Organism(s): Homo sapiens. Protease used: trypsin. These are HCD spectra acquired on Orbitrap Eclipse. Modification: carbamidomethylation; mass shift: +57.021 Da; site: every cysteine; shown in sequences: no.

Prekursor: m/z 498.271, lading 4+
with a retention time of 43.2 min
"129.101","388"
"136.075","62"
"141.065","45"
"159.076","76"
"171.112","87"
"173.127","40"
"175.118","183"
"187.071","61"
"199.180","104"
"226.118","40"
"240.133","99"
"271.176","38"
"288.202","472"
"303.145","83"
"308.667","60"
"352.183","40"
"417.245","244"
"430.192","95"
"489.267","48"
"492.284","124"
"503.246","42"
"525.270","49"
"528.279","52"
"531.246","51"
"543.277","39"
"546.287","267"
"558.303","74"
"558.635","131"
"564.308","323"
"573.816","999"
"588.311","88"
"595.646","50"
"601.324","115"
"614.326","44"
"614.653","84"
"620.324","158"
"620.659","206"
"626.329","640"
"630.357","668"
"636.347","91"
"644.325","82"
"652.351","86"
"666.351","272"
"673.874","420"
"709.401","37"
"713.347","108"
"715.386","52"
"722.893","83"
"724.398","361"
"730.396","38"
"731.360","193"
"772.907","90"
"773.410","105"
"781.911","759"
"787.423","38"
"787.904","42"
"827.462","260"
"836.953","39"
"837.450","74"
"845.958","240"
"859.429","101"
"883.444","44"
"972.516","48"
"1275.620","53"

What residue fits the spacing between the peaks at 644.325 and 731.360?
Here the gap is 87.035, a match for serine (S) with its residue mass of 87.032.

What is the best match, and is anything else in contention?
* LGEKDTSLYRPALEELR, probability 99%

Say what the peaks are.
ion	m/z
Y immonium	136.075
int GE-CO	159.076
b2	171.112
y1	175.118
int GE	187.071
y2-NH3	271.176
y2	288.202
y3	417.245
int GEKD	430.192
y8 2+	492.284
y4-H2O	528.279
b5	543.277
y4	546.287
y14 3+	564.308
y9 2+	573.816
y16 3+	626.329
y10 2+	630.357
b6	644.325
b12 2+	666.351
y11 2+	673.874
b7-H2O	713.347
y12-H2O 2+	715.386
b13 2+	722.893
y12 2+	724.398
b7	731.360
y13-H2O 2+	772.907
y13-H2O 2+ isotope	773.410
y13 2+	781.911
y7	827.462
y14-H2O 2+	836.953
y14-NH3 2+	837.450
y14 2+	845.958

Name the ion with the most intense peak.
The signal at m/z 573.816 is annotated y9 2+: the last 9 residues (YRPALEELR), charge 2+.

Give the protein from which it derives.
26S proteasome non-ATPase regulatory subunit 2 (PSMD2, Q13200), residues 63 to 79.

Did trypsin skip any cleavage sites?
Missed sites: 1, after K4.

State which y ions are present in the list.
y1, y2, y3, y4, y7, y8, y9, y10, y11, y12, y13, y14 and y16.